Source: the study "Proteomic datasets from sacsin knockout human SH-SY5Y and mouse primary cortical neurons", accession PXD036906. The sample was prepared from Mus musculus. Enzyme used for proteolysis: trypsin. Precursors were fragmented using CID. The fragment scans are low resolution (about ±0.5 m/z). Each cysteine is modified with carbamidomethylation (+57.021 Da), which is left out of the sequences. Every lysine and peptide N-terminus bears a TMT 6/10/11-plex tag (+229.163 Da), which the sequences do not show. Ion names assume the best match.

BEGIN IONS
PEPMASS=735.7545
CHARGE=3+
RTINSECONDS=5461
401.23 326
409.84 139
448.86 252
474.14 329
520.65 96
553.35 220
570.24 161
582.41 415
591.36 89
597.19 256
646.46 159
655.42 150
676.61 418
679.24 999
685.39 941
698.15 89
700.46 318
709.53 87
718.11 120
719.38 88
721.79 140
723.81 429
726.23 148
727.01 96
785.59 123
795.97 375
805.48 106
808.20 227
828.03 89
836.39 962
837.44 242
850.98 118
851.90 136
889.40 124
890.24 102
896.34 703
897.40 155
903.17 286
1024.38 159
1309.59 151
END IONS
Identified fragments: {"401.23": "y3", "448.86": "y8(2+)", "553.35": "b3", "582.41": "b9-H2O(2+)", "591.36": "b9(2+)", "597.19": "y5", "646.46": "b10-H2O(2+)", "655.42": "b10(2+)", "685.39": "y12(2+)", "698.15": "y6", "719.38": "b5-H2O", "726.23": "y13-NH3(2+) or y13-H2O(2+)", "795.97": "b13-H2O(2+)", "836.39": "b6", "837.44": "b6 13C", "896.34": "y8", "897.40": "y8 13C", "903.17": "b15(2+)", "1024.38": "y9", "1309.59": "b10"}
Rank 1: IPIPSVPTFQPTTPVPER
Posterior probability: 90%
PTMs: only the fixed ones | Molecular formula: C100[13C]4H166N23[15N]O28 | Theoretical neutral mass: 2204.2408 Da | Precursor mass error: +0.4 ppm | Share of listed intensity explained: 59% | Backbone bonds with an ion: 7 of 17 | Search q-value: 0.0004 | Order not fixed by the main ion series: I1-I3, P4-V6, P7-F9, P11-T12, P14-V15, P16-R18